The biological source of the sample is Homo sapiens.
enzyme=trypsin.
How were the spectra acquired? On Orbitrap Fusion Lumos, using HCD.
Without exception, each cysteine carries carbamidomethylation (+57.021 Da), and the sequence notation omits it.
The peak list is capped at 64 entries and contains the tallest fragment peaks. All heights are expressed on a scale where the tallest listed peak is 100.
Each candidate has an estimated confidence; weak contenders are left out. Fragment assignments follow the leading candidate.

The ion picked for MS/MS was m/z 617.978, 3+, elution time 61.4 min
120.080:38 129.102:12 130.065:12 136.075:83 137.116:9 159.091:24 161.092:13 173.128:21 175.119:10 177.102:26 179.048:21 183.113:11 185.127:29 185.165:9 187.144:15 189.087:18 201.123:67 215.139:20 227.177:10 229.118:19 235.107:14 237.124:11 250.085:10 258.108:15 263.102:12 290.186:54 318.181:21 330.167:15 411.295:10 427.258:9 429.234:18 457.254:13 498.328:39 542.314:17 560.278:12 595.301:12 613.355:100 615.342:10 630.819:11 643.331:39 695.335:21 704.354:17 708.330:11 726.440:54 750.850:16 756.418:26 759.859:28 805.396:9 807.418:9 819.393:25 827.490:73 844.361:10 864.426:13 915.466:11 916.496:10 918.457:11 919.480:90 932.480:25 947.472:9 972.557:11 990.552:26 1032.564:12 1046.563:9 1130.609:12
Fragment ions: 136.08 (imm(Y)) | 161.09 (a2) | 185.13 (y1) | 189.09 (b2) | 258.11 (b3-H2O) | 330.17 (internal TLD) | 411.30 (y3) | 429.23 (internal LDSI) | 498.33 (y4) | 613.36 (y5) | 630.82 (y11-NH3 2+) | 726.44 (y6) | 827.49 (y7) | 990.55 (y8) | 1130.61 (y10-H2O)
Putative peptide: TSSIADEGTYTLDSILR[Label:13C(6)15N(4)] - very strong
Modified residues: a heavy SILAC label on R17; Theoretical neutral mass: 1850.9137 Da; Matched intensity: 36%; Protein's organism: Homo sapiens; Stretches of unproven order: T1-S2, S3-T9